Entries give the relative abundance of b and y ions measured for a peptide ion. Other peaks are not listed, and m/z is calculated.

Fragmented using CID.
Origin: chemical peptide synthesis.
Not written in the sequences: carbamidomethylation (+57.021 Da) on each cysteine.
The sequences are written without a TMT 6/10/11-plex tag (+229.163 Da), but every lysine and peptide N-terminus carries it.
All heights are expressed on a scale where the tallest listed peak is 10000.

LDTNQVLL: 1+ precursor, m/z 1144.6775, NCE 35
343.254 / 200 b1
458.281 / 1600 b2
559.329 / 500 b3
673.372 / 1200 b4
801.430 / 6899 b5
900.499 / 10000 b6
1013.583 / 9902 b7

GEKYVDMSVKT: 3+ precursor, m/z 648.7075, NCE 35
387.250 / 400 b3^2
416.234 / 300 b2
455.249 / 1000 y6^2
468.781 / 1000 b4^2
477.323 / 800 y2
504.783 / 700 y7^2
518.316 / 1300 b5^2
576.392 / 10000 y3
641.349 / 400 b7^2
663.424 / 500 y4
684.865 / 1000 b8^2
734.400 / 700 b9^2
764.944 / 400 y9^2
794.464 / 3401 y5
829.465 / 100 y10^2
909.491 / 800 y6
1008.560 / 200 y7
1150.651 / 300 b6

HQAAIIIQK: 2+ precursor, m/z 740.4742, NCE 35
319.185 / 200 b4^2
367.229 / 4500 b1
376.276 / 5898 y1
432.269 / 200 b6^2
457.815 / 100 y6^2
488.811 / 400 b7^2
495.288 / 5698 b2
504.334 / 5601 y2
552.840 / 400 b8^2
566.325 / 5400 b3
617.418 / 8599 y3
637.362 / 8301 b4
730.502 / 10000 y4
750.446 / 6201 b5
843.586 / 5098 y5
863.530 / 7202 b6
914.624 / 5698 y6
976.614 / 4399 b7
985.661 / 7798 y7
1104.673 / 2800 b8
1113.719 / 7500 y8

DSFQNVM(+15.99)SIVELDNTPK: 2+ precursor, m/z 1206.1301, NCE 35
345.197 / 571 b1
376.276 / 857 y1
432.229 / 571 b2
473.328 / 10000 y2
574.376 / 1428 y3
579.298 / 1143 b3
688.419 / 9429 y4
707.356 / 2571 b4
803.446 / 3428 y5
821.399 / 3713 b5
916.530 / 3713 y6
920.468 / 5713 b6
1045.573 / 4570 y7
1067.503 / 2000 b7
1144.641 / 5430 y8
1154.535 / 1428 b8
1257.725 / 1143 y9
1267.619 / 1714 b9
1344.757 / 2571 y10
1366.687 / 2856 b10
1491.793 / 1714 y11
1495.730 / 2285 b11
1590.861 / 571 y12
1608.814 / 1428 b12
1704.904 / 857 y13
1723.841 / 4285 b13
1832.963 / 571 y14
1837.884 / 571 b14
1938.932 / 1428 b15

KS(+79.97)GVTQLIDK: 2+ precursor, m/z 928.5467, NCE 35
376.276 / 10000 y1
473.792 / 100 y6^2
491.303 / 2100 y2
570.315 / 300 b6^2
587.428 / 2400 b1
604.387 / 1000 y3
683.399 / 400 b8^2
717.471 / 1300 y4
740.912 / 2400 b9^2
811.448 / 100 b3
845.529 / 1300 y5
910.516 / 3201 b4
946.577 / 1801 y6
1045.646 / 300 y7
1102.667 / 5098 y8
1139.623 / 600 b6
1252.707 / 600 b7
1269.665 / 600 y9
1365.791 / 1200 b8
1480.818 / 7598 b9

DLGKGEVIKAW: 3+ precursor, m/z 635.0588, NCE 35
345.197 / 3890 b1
423.276 / 1111 y5^2
436.784 / 1111 b4^2
458.281 / 1111 b2
465.295 / 1389 b5^2
515.303 / 1389 b3
516.308 / 1111 y7^2
529.816 / 5557 b6^2
579.350 / 6110 b7^2
635.892 / 278 b8^2
694.937 / 833 y8^2
723.448 / 3890 y9^2
746.476 / 2222 y4
779.990 / 10000 y10^2
814.521 / 278 b9^2
845.545 / 2222 y5
974.587 / 278 y6
1031.609 / 1111 y7
1058.625 / 278 b6
1157.693 / 278 b7
1270.777 / 278 b8